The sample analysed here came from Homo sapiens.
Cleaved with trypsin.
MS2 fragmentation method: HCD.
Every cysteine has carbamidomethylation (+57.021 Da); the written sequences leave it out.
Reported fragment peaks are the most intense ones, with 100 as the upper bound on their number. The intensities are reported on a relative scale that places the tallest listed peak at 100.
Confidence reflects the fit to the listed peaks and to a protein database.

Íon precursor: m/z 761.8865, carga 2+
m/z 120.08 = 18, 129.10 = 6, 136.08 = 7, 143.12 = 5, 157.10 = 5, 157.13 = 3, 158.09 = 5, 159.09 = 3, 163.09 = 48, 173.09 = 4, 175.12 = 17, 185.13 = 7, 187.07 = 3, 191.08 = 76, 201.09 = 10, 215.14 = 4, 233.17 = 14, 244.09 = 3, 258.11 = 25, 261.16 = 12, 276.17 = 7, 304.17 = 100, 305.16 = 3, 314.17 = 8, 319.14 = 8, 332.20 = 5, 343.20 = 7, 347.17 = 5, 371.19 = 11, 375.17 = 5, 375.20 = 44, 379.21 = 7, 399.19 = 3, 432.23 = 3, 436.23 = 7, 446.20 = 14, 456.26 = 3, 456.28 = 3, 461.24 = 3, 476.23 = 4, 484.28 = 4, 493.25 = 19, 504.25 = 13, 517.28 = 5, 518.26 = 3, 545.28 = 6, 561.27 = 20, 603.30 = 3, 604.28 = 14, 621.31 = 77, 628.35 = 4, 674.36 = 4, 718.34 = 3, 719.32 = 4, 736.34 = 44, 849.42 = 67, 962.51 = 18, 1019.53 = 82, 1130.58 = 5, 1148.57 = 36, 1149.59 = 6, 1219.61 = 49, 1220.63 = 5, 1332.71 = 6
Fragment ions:
  120.08 immonium F
  157.13 int(IA-CO)
  158.09 y1-NH3+
  163.09 a1+
  173.09 int(AE-CO)
  175.12 y1+
  185.13 int(IA)
  187.07 int(EG)
  191.08 b1+
  201.09 int(AE)
  244.09 int(DQ)
  258.11 int(AEG)
  276.17 a2+
  304.17 b2+
  305.16 y2-NH3+
  314.17 int(IAE)
  319.14 int(GGGF)
  371.19 int(IAEG)
  375.20 b3+
  379.21 y3+
  436.23 y4+
  476.23 y5-NH3+
  493.25 y5+
  504.25 b4+
  561.27 b5+
  604.28 y6-NH3+
  621.31 y6+
  719.32 y7-NH3+
  736.34 y7+
  849.42 y8+
  962.51 y9+
  1019.53 y10+
  1148.57 y11+
  1219.61 y12+
Candidates:
  (+43.01)-FIAEGIIDQGGGFR	almost certain
Mods: carbamylation on the N-terminus | Calculated mass: 1521.7576 Da | Precursor mass error: +0.6 ppm | Species: Homo sapiens | Measured neutral mass: 1521.758 Da